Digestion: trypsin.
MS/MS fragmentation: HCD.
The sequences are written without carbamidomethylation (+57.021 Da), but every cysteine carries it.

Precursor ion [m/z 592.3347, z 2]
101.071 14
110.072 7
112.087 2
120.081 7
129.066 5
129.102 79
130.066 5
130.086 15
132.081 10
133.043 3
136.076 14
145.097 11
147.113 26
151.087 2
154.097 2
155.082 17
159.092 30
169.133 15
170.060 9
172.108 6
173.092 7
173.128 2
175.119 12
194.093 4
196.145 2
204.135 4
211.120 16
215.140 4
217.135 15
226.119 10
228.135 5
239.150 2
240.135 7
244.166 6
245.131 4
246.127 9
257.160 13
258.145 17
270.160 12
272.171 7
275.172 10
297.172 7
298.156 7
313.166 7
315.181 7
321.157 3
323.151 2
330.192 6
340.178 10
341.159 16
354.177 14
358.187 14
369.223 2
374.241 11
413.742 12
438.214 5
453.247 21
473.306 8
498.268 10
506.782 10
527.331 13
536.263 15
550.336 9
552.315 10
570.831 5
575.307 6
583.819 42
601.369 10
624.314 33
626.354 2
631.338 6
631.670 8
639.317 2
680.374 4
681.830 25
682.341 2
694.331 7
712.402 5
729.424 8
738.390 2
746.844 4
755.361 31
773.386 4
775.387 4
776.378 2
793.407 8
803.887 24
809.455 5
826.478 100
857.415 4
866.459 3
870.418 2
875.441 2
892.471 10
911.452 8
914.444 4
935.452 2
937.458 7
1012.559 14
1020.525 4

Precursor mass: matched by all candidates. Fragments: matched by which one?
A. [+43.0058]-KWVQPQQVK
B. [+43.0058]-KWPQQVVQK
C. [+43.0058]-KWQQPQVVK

B, which is [+43.0058]-KWPQQVVQK.

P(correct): 99%
Assignments: 826.478 [y7], 129.102 [y1-H2O], 583.819 [prec-NH3^2], 159.092 [W immonium], 147.113 [y1], 453.247 [int. PQQV], 258.145 [y2-NH3], 341.159 [b2-NH3], 130.086 [y1-NH3], 101.071 [Q immonium], 358.187 [b2], 354.177 [int. PQQ], 1012.559 [y8], 257.160 [y2-H2O], 413.742 [y7^2], 374.241 [y3], 275.172 [y2], 552.315 [int. PQQVV], 340.178 [b2-H2O], 601.369 [y5], 892.471 [b7-NH3], 506.782 [y8^2], 498.268 [y8-NH3^2], 793.407 [b6-NH3], 729.424 [y6], 473.306 [y4], 694.331 [b5-NH3], 330.192 [a2], 172.108 [b1], 438.214 [b3-NH3], 712.402 [y6-NH3], 809.455 [y7-NH3], 680.374 [int. PQQVVQ], 1020.525 [b8-NH3]